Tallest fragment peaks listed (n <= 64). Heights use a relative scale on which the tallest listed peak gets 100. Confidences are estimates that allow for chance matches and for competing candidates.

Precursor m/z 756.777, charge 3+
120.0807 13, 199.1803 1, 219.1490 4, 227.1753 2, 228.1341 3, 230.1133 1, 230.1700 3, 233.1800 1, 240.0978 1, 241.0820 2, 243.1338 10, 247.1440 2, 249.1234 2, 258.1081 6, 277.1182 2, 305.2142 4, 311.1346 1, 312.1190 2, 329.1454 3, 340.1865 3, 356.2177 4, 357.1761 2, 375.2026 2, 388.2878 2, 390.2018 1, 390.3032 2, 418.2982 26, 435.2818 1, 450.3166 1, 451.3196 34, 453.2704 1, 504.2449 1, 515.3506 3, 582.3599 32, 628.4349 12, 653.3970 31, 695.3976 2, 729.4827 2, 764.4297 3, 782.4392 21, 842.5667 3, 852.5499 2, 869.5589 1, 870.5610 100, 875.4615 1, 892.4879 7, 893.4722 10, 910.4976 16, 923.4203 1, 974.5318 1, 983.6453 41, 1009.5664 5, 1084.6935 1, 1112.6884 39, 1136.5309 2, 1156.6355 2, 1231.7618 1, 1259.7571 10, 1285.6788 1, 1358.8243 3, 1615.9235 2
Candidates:
#1 (+304.21)-LPLEILEFVQEAMK(+304.21): confident, 99%
Mods: a TMTpro tag on the N-terminus and a TMTpro tag on K14
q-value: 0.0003
Protein match: 1-phosphatidylinositol 4,5-bisphosphate phosphodiesterase beta-1 (Plcb1, P10687)
Species: Rattus norvegicus
Precursor neutral mass: 2267.309 Da
Order not shown by the fragments: E4-I5
Identified fragments:
imm. F	120.0807
internal-IL-CO	199.1803
internal-FV-CO	219.1490
internal-IL	227.1753
internal-VQ	228.1341
internal-QE-CO	230.1133
internal-QE-H2O	240.0978
internal-LE	243.1338
internal-FV	247.1440
internal-EF-CO	249.1234
internal-QE	258.1081
internal-EF	277.1182
tag ion	305.2142
internal-QEA-H2O	311.1346
internal-QEA	329.1454
internal-PLE	340.1865
internal-LEI	356.2177
internal-VQE	357.1761
internal-FVQ	375.2026
internal-LEF	390.2018
a1	390.3032
b1	418.2982
y1	451.3196
internal-PLEI	453.2704
internal-EFVQ	504.2449
b2	515.3506
y2	582.3599
b3	628.4349
y3	653.3970
internal-PLEILE	695.3976
y4-H2O	764.4297
y4	782.4392
a5	842.5667
b5-H2O	852.5499
b5	870.5610
y5-H2O	892.4879
y5-NH3	893.4722
y5	910.4976
b6	983.6453
y6	1009.5664
a7	1084.6935
b7	1112.6884
y7	1156.6355
a8	1231.7618
b8	1259.7571
y8	1285.6788
b9	1358.8243
b11	1615.9235

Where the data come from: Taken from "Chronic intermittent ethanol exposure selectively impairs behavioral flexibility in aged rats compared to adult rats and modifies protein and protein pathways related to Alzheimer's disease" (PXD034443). The sample comes from Rattus norvegicus. The sample: material: hippocampus; time: young adult (8 weeks old at start); tmt mix: ethanol gavage and water gavage rats; fraction: 18. Proteins were digested with trypsin. Spectra were acquired on Q Exactive HF.